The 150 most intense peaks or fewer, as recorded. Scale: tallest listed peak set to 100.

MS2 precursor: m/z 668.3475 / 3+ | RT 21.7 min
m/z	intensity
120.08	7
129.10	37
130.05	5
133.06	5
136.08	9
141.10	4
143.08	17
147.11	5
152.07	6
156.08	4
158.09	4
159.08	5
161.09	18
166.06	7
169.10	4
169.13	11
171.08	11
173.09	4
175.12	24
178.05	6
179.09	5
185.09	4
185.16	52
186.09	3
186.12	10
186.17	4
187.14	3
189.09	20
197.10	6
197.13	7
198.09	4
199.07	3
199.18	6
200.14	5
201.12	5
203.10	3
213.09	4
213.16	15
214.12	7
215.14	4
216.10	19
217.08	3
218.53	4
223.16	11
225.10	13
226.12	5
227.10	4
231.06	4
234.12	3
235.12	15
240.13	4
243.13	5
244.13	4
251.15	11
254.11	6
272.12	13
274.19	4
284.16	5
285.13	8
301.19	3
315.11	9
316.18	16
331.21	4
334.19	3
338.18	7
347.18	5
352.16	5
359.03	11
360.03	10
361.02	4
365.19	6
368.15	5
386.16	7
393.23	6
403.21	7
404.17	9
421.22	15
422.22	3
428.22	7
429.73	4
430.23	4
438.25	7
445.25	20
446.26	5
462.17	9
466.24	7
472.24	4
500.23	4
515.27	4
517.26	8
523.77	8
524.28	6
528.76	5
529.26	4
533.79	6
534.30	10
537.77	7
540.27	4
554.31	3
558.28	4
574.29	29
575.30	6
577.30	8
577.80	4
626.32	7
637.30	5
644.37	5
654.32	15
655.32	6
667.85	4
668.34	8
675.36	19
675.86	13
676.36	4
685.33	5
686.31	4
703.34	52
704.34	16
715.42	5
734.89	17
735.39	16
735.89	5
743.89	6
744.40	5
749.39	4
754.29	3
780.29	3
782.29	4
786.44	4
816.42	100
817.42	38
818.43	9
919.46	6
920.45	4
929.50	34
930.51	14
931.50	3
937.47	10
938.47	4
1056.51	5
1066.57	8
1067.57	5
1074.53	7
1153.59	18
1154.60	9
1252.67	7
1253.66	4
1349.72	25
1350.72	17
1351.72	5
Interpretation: STTNIHPVSHIIEENGVR
Estimated probability: 0.99
Chemical formula: C85H139N27O29
Monoisotopic mass: 2002.0232 Da
Precursor mass error: -1.3 ppm
Share of listed intensity explained: 63%
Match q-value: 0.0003
From protein: Cell division/GTP binding protein (AA0117_g12011, A0A177D564)
Location: 78-95
Precursor neutral mass: 2002.021 Da
Order not fixed by the main ion series: S1-T2, T3-N4
Ion assignments:
ion	m/z
y1-NH3	158.09
a2	161.09
b2-H2O	171.08
y1	175.12
TT-H2O internal	185.09
b2	189.09
SH-CO internal	197.10
TN-H2O internal	198.09
TT internal	203.10
IE-CO internal	215.14
TN internal	216.10
IH-CO internal	223.16
SH internal	225.10
HP internal	235.12
IE internal	243.13
IH internal	251.15
b3-H2O	272.12
y2	274.19
PVS internal	284.16
y3	331.21
HPV internal	334.19
SHI internal	338.18
NIH internal	365.19
b4-H2O	386.16
b4	404.17
HPVS internal	421.22
y4-NH3	428.22
TTNI internal	430.23
y4	445.25
y4 isotope	446.26
TNIH internal	466.24
b5	517.26
b10-H2O 2+	528.76
y9 2+	533.79
PVSHI internal	534.30
b10 2+	537.77
y5	574.29
y10 2+	577.30
y10 2+ isotope	577.80
b6-NH3	637.30
b6	654.32
b6 isotope	655.32
prec 3+	668.34
y12 2+	675.36
y12 2+ isotope	675.86
y12 2+ 2nd isotope	676.36
y6-H2O	685.33
y6-NH3	686.31
y6	703.34
y6 isotope	704.34
y13-H2O 2+	734.89
y13-H2O 2+ isotope	735.39
y13-H2O 2+ 2nd isotope	735.89
y13 2+	743.89
y7	816.42
y7 isotope	817.42
y7 2nd isotope	818.43
b9-H2O	919.46
b9-NH3	920.45
y8	929.50
y8 isotope	930.51
b9	937.47
b10-H2O	1056.51
y9	1066.57
y9 isotope	1067.57
b10	1074.53
y10	1153.59
y10 isotope	1154.60
y11	1252.67
y12	1349.72
y12 isotope	1350.72
y12 2nd isotope	1351.72

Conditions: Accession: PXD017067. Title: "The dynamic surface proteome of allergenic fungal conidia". Sample details: organism: Alternaria alternata; material: resting conidia. enzyme=trypsin. Instrument | Q Exactive.